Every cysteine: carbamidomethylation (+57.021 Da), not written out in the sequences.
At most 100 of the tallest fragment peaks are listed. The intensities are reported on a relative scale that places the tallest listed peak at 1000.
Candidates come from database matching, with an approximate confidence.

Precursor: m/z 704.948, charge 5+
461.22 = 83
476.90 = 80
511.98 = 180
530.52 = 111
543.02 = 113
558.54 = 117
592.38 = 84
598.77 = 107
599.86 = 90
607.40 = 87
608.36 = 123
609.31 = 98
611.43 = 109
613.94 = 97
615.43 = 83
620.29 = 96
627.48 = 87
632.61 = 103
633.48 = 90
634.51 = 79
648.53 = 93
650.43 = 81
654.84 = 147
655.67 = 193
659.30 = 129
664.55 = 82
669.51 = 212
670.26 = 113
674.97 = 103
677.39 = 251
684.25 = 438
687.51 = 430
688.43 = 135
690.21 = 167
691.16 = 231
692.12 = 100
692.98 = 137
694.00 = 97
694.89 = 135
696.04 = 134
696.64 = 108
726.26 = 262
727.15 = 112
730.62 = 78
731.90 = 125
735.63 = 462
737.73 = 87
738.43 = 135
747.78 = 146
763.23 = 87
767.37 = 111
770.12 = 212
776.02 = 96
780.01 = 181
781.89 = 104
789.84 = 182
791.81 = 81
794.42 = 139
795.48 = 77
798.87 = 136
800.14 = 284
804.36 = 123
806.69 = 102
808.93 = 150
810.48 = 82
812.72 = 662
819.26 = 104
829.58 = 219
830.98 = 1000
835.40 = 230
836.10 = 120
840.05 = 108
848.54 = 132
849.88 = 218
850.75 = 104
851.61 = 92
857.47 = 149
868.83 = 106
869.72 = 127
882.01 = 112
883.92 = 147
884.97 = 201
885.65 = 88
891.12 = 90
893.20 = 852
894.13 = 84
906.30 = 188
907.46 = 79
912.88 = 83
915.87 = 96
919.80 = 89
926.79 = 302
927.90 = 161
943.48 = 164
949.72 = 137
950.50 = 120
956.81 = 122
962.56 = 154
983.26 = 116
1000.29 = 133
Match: FK[Label:13C(6)15N(2)]EVPELTDEIANELDAEANTVDEYK[Label:13C(6)15N(2)]ENLR[Label:13C(6)15N(4)], probability 99%
Modifications: a heavy SILAC label on K2, a heavy SILAC label on K26 and a heavy SILAC label on R30
Elemental formula: C133[13C]18H236N30[15N]8O57
Theoretical neutral mass: 3519.7103 Da
Share of listed intensity explained: 17%
Bond coverage: 6 of 29
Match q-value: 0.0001
From protein: Trigger factor (tig, A6QHK9)
Stretches of unproven order: F1-E6, L7-E14, A17-E18, A19-Y25, K26-R30
Fragment annotation:
y5: 677.39
y12 2+: 735.63
b6: 738.43
b14 2+: 812.72
y15 2+: 893.20
b16 2+: 926.79

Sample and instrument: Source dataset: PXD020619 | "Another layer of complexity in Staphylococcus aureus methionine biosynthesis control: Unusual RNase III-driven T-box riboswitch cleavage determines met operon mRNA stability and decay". Origin (species): Staphylococcus aureus subsp. aureus str. Newman. Cleaved with trypsin. Tandem mass spectra were obtained by CID. The fragment scans are low resolution (about ±0.5 m/z).